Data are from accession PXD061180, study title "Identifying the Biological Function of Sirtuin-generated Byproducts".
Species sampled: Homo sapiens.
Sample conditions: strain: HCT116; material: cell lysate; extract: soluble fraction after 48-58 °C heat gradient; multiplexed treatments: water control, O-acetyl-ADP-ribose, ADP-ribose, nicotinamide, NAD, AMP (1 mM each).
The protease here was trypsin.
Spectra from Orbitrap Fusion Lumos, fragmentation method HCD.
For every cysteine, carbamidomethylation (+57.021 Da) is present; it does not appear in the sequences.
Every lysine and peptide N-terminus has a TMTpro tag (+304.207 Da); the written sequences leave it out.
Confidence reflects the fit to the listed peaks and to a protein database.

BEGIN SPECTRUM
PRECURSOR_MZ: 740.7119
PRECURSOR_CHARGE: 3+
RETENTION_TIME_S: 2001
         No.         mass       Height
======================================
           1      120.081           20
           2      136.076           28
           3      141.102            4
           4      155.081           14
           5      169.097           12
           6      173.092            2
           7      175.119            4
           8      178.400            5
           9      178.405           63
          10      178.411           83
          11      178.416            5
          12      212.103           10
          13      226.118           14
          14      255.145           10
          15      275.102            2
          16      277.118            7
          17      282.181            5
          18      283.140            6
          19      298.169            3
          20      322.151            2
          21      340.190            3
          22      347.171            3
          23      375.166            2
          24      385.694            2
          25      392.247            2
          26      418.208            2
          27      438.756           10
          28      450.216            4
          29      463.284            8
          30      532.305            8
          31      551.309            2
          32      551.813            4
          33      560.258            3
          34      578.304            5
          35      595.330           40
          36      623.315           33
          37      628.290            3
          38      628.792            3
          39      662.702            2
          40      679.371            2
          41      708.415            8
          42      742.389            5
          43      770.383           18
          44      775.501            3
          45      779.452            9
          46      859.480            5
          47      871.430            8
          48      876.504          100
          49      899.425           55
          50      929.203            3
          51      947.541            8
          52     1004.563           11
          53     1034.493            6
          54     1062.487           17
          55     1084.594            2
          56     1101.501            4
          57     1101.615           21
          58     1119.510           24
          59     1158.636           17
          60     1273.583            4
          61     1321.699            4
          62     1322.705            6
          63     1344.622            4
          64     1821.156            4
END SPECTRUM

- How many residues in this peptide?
  The peptide has 18 residues.

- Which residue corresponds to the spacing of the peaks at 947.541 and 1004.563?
  The spacing comes out at 57.022. That corresponds to glycine (G), residue mass 57.021.

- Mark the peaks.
  175.119 is y1 | 595.330 is y5 | 298.169 is y5++ | 708.415 is y6 | 779.452 is y7 | 876.504 is y8 | 438.756 is y8++ | 947.541 is y9 | 1004.563 is y10 | 1101.615 is y11 | 551.309 is y11++ | 1158.636 is y12 | 1321.699 is y13 | 392.247 is b1 | 463.284 is b2 | 623.315 is b3 | 770.383 is b4 | 899.425 is b5 | 1062.487 is b6 | 1119.510 is b7 | 1273.583 is b9 | 1344.622 is b10 | 578.304 is y5-NH3 | 859.480 is y8-NH3 | 1084.594 is y11-NH3 | 1101.501 is b7-H2O | 742.389 is a4 | 871.430 is a5 | 1034.493 is a6 | 141.102 is AP-CO internal | 155.081 is GP internal | 169.097 is AP internal | 212.103 is GPG internal | 226.118 is PGA internal | 277.118 is FE internal | 282.181 is PAL internal | 283.140 is GPGA internal | 322.151 is PSH internal | 375.166 is YGPG internal | 120.081 is immonium F | 136.076 is immonium Y

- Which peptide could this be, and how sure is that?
  - SACFEYGPGAPALPSHVR, 0.99

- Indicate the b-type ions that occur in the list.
  b1, b2, b3, b4, b5, b6, b7, b9 and b10.

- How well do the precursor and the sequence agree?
  Calc. m/z 740.7112, error +0.9 ppm.